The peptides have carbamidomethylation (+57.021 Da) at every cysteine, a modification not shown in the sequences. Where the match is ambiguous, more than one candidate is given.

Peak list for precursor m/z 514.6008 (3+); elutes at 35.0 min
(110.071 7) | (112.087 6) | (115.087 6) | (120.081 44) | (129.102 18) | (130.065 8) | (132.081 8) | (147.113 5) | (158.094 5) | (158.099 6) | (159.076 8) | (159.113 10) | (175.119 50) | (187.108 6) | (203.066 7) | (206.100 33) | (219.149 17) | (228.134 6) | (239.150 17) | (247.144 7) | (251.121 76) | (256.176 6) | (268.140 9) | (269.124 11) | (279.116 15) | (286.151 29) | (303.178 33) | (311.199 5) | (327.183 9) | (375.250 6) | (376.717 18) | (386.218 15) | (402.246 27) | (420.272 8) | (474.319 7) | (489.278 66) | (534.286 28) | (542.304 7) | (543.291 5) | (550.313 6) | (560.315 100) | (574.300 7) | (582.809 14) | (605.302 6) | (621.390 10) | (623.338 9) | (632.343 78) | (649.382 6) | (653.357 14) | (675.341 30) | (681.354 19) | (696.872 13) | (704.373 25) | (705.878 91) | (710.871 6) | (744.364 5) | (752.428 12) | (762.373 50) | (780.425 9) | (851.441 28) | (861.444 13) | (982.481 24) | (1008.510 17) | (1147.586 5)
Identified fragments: {"175.119": "y1", "303.178": "y2", "402.246": "y3", "489.278": "y4", "560.315": "y5", "675.341": "y6", "762.373": "y7", "861.444": "y8", "1008.510": "y9", "582.809": "y10^2+", "632.343": "y11^2+", "705.878": "y12^2+", "279.116": "b2", "534.286": "b4", "681.354": "b5", "780.425": "b6", "982.481": "b8", "158.094": "y1-NH3", "286.151": "y2-NH3", "542.304": "y5-H2O", "543.291": "y5-NH3", "744.364": "y7-H2O", "1147.586": "y10-NH3", "574.300": "y10-NH3^2+", "623.338": "y11-H2O^2+", "696.872": "y12-H2O^2+", "251.121": "a2", "653.357": "a5", "752.428": "a6", "159.076": "int AS", "159.113": "int VS-CO", "187.108": "int VS", "203.066": "int SD", "219.149": "int FV-CO", "228.134": "int VQ", "247.144": "int FV", "256.176": "int VR", "550.313": "int FVRF", "112.087": "Imm-R-NH3", "120.081": "Imm-F"}
Best hit: MFVRFVSDASVQR, confident, 99%
PTMs: none
Precursor mass error: -0.9 ppm
Explained intensity: 78%
Precursor neutral mass: 1540.781 Da

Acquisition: Fragmentation = HCD. Origin: chemical peptide synthesis.